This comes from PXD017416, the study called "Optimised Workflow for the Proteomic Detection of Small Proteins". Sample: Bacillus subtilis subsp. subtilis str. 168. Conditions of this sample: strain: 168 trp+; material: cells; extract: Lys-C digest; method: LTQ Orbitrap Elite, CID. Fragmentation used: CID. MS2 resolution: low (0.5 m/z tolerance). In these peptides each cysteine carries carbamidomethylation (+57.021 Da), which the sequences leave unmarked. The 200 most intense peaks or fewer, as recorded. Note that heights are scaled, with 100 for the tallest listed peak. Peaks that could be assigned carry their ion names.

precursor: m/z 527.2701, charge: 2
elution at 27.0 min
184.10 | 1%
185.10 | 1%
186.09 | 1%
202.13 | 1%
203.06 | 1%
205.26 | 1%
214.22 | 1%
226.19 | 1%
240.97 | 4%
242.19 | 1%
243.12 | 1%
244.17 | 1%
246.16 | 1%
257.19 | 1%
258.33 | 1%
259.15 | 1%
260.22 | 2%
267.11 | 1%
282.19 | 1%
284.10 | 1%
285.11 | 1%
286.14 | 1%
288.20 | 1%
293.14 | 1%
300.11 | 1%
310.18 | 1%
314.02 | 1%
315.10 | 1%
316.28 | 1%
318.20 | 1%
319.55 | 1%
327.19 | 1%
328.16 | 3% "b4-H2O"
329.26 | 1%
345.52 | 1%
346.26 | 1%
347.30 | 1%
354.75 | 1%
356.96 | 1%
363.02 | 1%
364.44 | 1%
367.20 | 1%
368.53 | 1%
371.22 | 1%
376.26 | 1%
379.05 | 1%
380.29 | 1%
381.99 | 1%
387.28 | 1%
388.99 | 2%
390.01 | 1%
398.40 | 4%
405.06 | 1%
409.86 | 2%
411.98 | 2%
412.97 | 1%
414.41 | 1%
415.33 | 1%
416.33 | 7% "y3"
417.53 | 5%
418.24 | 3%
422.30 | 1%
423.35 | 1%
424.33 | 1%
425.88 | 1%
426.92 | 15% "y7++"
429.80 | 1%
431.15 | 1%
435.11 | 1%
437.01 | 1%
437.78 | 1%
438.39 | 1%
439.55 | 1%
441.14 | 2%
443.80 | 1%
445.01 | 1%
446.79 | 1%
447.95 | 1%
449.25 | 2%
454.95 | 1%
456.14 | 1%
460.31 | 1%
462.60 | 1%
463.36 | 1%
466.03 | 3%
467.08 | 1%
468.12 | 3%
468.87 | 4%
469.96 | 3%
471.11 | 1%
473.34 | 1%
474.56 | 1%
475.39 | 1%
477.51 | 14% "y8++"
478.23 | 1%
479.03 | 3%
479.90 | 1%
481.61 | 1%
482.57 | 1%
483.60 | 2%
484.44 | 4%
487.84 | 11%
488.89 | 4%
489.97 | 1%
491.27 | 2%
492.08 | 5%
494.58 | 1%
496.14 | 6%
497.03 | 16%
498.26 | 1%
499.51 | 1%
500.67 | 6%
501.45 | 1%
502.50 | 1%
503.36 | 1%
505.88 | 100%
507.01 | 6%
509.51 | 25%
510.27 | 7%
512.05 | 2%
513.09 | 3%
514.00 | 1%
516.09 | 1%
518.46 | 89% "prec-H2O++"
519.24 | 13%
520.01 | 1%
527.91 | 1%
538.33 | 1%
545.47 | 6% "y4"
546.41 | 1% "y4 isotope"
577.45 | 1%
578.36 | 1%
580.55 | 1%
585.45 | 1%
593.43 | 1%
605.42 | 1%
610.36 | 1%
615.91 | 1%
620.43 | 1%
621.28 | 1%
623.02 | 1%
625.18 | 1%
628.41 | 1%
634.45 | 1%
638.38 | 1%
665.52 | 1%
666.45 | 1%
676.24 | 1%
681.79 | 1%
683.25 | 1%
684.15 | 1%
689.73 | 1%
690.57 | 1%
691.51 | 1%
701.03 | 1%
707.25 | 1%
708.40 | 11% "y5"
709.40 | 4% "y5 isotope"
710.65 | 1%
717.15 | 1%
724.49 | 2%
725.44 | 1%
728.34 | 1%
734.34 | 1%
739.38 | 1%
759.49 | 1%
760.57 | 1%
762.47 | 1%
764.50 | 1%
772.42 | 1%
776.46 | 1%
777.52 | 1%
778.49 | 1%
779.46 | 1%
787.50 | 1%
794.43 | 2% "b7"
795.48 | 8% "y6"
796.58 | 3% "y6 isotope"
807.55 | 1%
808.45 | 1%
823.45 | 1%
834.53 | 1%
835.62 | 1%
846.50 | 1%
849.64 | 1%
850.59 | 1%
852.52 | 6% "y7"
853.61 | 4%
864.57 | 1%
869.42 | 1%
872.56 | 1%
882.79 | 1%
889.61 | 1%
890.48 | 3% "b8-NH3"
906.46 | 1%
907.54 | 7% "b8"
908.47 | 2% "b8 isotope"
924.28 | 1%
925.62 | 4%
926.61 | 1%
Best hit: [Carbamyl]-GTGSYERLK
Posterior probability: 90%
Runners-up: n/a
Theoretical neutral mass: 1052.5251 Da
Precursor mass error: +0.5 ppm
Share of listed intensity explained: 32%
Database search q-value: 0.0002
Protein match: Putative amidohydrolase YtcJ (ytcJ, O34355)
Protein positions: 32-40
Species: Bacillus subtilis